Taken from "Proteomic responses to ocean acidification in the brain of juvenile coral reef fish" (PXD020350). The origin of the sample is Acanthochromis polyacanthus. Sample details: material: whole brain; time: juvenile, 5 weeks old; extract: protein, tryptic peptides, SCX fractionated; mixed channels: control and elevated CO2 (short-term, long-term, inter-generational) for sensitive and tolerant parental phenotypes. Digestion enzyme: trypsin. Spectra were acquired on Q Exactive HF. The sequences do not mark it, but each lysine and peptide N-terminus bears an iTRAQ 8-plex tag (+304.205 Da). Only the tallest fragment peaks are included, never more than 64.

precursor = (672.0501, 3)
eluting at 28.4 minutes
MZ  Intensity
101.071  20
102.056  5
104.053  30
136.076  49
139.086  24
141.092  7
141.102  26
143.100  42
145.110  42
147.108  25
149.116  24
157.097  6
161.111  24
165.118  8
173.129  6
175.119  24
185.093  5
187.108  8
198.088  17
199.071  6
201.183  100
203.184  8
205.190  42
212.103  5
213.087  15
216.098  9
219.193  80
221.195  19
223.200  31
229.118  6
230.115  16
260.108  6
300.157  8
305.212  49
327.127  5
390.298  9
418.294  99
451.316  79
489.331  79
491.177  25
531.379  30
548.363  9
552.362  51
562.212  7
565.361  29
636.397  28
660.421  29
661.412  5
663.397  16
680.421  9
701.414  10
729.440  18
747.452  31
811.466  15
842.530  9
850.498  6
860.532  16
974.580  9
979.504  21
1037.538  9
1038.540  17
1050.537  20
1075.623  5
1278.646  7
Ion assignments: imm Q = 101.071, imm E = 102.056, imm M = 104.053, intact tag = 305.212, a1 = 390.298, b1 = 418.294, y1 = 451.316, b2 = 531.379, y2 = 552.362, b3 = 660.421, y3-NH3 = 663.397, y3 = 680.421, b4-H2O = 729.440, b4 = 747.452, y4 = 811.466, b5-H2O = 842.530, b5 = 860.532, b6 = 974.580, b7 = 1075.623
Top candidate: IIESINTQMQTK
How sure: 99%
PTMs: only the fixed ones
Error: -5.2 ppm
Bond coverage: 11 of 11
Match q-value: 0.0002
From protein: Prefoldin subunit 2 (A0A3Q1I0W0)
Location: 120-131
Taxon: Acanthochromis polyacanthus
Precursor neutral mass: 2013.128 Da
Another precursor seems to contribute: LAPDYDALDVANK, charge 3, m/z 671.71; its peaks: b2 = 489.331, y2 = 565.361, y3 = 636.397, b4 = 701.414, b6 = 979.504, b7 = 1050.537, b9 = 1278.646